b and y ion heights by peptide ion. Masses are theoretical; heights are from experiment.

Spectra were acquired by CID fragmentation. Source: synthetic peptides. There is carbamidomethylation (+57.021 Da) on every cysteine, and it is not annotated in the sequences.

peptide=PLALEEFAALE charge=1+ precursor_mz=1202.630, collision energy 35
Masse 395.265, Int. 2 b4
Masse 524.308, Int. 5 b5
Masse 653.350, Int. 9 b6
Masse 800.419, Int. 16 b7
Masse 871.456, Int. 33 b8
Masse 942.493, Int. 93 b9
Masse 1055.577, Int. 100 b10

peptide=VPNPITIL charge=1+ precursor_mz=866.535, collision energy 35
Masse 311.171, Int. 5 b3
Masse 346.234, Int. 1 y3
Masse 408.224, Int. 12 b4
Masse 521.308, Int. 43 b5
Masse 556.370, Int. 45 y5
Masse 622.356, Int. 29 b6
Masse 670.413, Int. 5 y6
Masse 735.440, Int. 100 b7
Masse 767.466, Int. 13 y7

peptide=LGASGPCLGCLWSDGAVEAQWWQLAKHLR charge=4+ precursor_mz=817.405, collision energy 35
Masse 329.182, Int. 1 b4
Masse 386.203, Int. 2 b5
Masse 425.262, Int. 2 y3
Masse 522.616, Int. 2 y12(3+)
Masse 555.639, Int. 1 y13(3+)
Masse 598.325, Int. 2 y15(3+)
Masse 619.351, Int. 2 y9(2+)
Masse 624.394, Int. 2 y5
Masse 643.287, Int. 4 b7
Masse 665.678, Int. 9 y17(3+)
Masse 683.381, Int. 5 y10(2+)
Masse 718.899, Int. 8 y11(2+)
Masse 727.704, Int. 20 y18(3+)
Masse 737.478, Int. 3 y6
Masse 756.371, Int. 17 b8
Masse 765.399, Int. 3 y19(3+)
Masse 783.420, Int. 38 y12(2+)
Masse 832.955, Int. 19 y13(2+)
Masse 837.750, Int. 4 y21(3+)
Masse 865.537, Int. 2 y7
Masse 868.473, Int. 14 y14(2+)
Masse 875.445, Int. 8 y22(3+)
Masse 896.984, Int. 23 y15(2+)
Masse 928.788, Int. 4 y23(3+)
Masse 954.497, Int. 42 y16(2+)
Masse 961.139, Int. 6 y24(3+)
Masse 973.423, Int. 9 b10
Masse 980.146, Int. 12 y25(3+)
Masse 993.806, Int. 4 b27(3+)
Masse 998.013, Int. 100 y17(2+)
Masse 1009.157, Int. 7 y26(3+)
Masse 1031.500, Int. 4 b28(3+)
Masse 1032.836, Int. 2 y27(3+)
Masse 1051.616, Int. 3 y8
Masse 1086.507, Int. 20 b11
Masse 1091.053, Int. 32 y18(2+)
Masse 1147.595, Int. 6 y19(2+)
Masse 1227.610, Int. 1 y20(2+)
Masse 1256.121, Int. 3 y21(2+)
Masse 1272.586, Int. 3 b12

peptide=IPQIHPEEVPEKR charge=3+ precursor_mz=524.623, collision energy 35
Masse 175.119, Int. 9 y1
Masse 211.144, Int. 4 b2
Masse 265.158, Int. 6 y4(2+)
Masse 295.176, Int. 4 b5(2+)
Masse 303.214, Int. 19 y2
Masse 314.692, Int. 15 y5(2+)
Masse 339.203, Int. 4 b3
Masse 379.214, Int. 6 y6(2+)
Masse 408.224, Int. 8 b7(2+)
Masse 432.257, Int. 6 y3
Masse 443.735, Int. 2 y7(2+)
Masse 452.287, Int. 8 b4
Masse 472.745, Int. 11 b8(2+)
Masse 492.261, Int. 53 y8(2+)
Masse 529.309, Int. 8 y4
Masse 560.791, Int. 9 y9(2+)
Masse 589.346, Int. 13 b5
Masse 617.333, Int. 11 y10(2+)
Masse 628.378, Int. 4 y5
Masse 635.327, Int. 15 b11(2+)
Masse 681.362, Int. 26 y11(2+)
Masse 699.375, Int. 4 b12(2+)
Masse 729.889, Int. 100 y12(2+)
Masse 757.420, Int. 6 y6
Masse 815.441, Int. 4 b7
Masse 944.484, Int. 4 b8
Masse 983.516, Int. 4 y8
Masse 1043.552, Int. 6 b9

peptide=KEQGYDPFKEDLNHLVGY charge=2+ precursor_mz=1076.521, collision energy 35
Masse 588.314, Int. 6 y5
Masse 606.288, Int. 5 b5
Masse 702.357, Int. 3 y6
Masse 716.367, Int. 2 y12(2+)
Masse 721.315, Int. 92 b6
Masse 815.441, Int. 9 y7
Masse 851.397, Int. 16 b14(2+)
Masse 883.923, Int. 1 y15(2+)
Masse 907.939, Int. 74 b15(2+)
Masse 930.468, Int. 9 y8
Masse 947.952, Int. 3 y16(2+)
Masse 957.473, Int. 100 b16(2+)
Masse 965.436, Int. 6 b8
Masse 985.984, Int. 33 b17(2+)
Masse 1012.473, Int. 5 y17(2+)
Masse 1059.510, Int. 7 y9
Masse 1093.531, Int. 4 b9
Masse 1187.605, Int. 5 y10
Masse 1222.574, Int. 5 b10
Masse 1337.601, Int. 20 b11
Masse 1431.727, Int. 91 y12
Masse 1450.685, Int. 7 b12
Masse 1546.754, Int. 7 y13
Masse 1564.728, Int. 9 b13
Masse 1701.787, Int. 3 b14
Masse 1766.838, Int. 3 y15

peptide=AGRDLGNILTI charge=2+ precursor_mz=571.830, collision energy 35
Masse 233.150, Int. 40 y2
Masse 285.167, Int. 2 b3
Masse 342.675, Int. 8 b7(2+)
Masse 346.234, Int. 12 y3
Masse 399.217, Int. 12 b8(2+)
Masse 400.194, Int. 2 b4
Masse 455.759, Int. 26 b9(2+)
Masse 459.318, Int. 6 y4
Masse 506.283, Int. 83 b10(2+)
Masse 507.801, Int. 10 y9(2+)
Masse 513.278, Int. 8 b5
Masse 536.311, Int. 6 y10(2+)
Masse 630.382, Int. 3 y6
Masse 684.342, Int. 13 b7
Masse 743.466, Int. 3 y7
Masse 797.426, Int. 55 b8
Masse 858.493, Int. 3 y8
Masse 910.510, Int. 100 b9
Masse 1011.558, Int. 3 b10
Masse 1014.594, Int. 3 y9

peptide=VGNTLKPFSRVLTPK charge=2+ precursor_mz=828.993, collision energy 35
Masse 244.166, Int. 4 y2
Masse 271.140, Int. 1 b3
Masse 345.213, Int. 5 y3
Masse 355.713, Int. 2 b7(2+)
Masse 372.188, Int. 4 b4
Masse 458.297, Int. 2 y4
Masse 485.272, Int. 9 b5
Masse 522.814, Int. 2 y9(2+)
Masse 550.814, Int. 1 b10(2+)
Masse 557.366, Int. 2 y5
Masse 586.861, Int. 5 y10(2+)
Masse 600.348, Int. 5 b11(2+)
Masse 613.367, Int. 4 b6
Masse 643.403, Int. 5 y11(2+)
Masse 656.890, Int. 7 b12(2+)
Masse 693.927, Int. 8 y12(2+)
Masse 707.414, Int. 35 b13(2+)
Masse 710.420, Int. 2 b7
Masse 713.467, Int. 3 y6
Masse 750.948, Int. 2 y13(2+)
Masse 755.941, Int. 6 b14(2+)
Masse 779.459, Int. 5 y14(2+)
Masse 800.499, Int. 12 y7
Masse 857.488, Int. 2 b8
Masse 944.520, Int. 1 b9
Masse 947.567, Int. 3 y8
Masse 1044.620, Int. 100 y9
Masse 1100.621, Int. 2 b10
Masse 1172.715, Int. 22 y10
Masse 1199.690, Int. 4 b11
Masse 1285.799, Int. 4 y11
Masse 1312.774, Int. 14 b12
Masse 1413.821, Int. 21 b13